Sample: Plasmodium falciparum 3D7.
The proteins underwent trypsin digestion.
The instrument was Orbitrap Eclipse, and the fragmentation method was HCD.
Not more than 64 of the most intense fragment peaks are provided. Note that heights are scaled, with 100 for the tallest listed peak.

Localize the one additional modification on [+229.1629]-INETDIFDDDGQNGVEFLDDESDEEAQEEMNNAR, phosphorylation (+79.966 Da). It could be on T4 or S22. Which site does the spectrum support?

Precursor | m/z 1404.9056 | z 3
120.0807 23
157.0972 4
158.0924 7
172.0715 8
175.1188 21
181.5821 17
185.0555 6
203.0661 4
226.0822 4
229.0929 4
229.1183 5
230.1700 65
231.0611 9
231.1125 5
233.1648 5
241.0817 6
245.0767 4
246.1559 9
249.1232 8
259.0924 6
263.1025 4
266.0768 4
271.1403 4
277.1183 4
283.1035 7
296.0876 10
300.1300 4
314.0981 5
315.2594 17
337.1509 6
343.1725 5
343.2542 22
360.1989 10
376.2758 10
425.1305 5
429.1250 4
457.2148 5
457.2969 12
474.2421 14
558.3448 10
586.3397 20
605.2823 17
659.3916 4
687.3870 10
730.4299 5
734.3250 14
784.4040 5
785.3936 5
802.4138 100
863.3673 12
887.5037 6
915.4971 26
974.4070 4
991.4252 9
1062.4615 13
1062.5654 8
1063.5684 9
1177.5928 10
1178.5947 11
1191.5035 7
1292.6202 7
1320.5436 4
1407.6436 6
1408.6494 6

Answer: S22 ([+229.1629]-INETDIFDDDGQNGVEFLDDES[+79.9663]DEEAQEEMNNAR). The observation of b4 at 687.3870, b5 at 802.4138 and b6 at 915.4971 is consistent with S22 and inconsistent with T4.

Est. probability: 0.99
Fragment matches: 175.1188 is y1, 246.1559 is y2, 360.1989 is y3, 474.2421 is y4, 605.2823 is y5, 734.3250 is y6, 863.3673 is y7, 991.4252 is y8, 1062.4615 is y9, 1191.5035 is y10, 1320.5436 is y11, 343.2542 is b1, 457.2969 is b2, 586.3397 is b3, 687.3870 is b4, 802.4138 is b5, 915.4971 is b6, 1062.5654 is b7, 1177.5928 is b8, 1292.6202 is b9, 1407.6436 is b10, 158.0924 is y1-NH3, 343.1725 is y3-NH3, 457.2148 is y4-NH3, 974.4070 is y8-NH3, 784.4040 is b5-H2O, 785.3936 is b5-NH3, 315.2594 is a1, 558.3448 is a3, 659.3916 is a4, 887.5037 is a6, 157.0972 is GV internal, 172.0715 is NG internal, 203.0661 is DD-CO internal, 229.0929 is NN internal, 229.1183 is DI internal, 231.0611 is DD internal, 241.0817 is EE-H2O internal, 245.0767 is DE internal, 249.1232 is EF-CO internal, 259.0924 is EE internal, 263.1025 is FD internal, 271.1403 is NGV internal, 277.1183 is EF internal, 300.1300 is GQN internal, 120.0807 is immonium F, 230.1700 is intact tag, 1063.5684 is b7 13C, 1178.5947 is b8 13C, 1408.6494 is b10 13C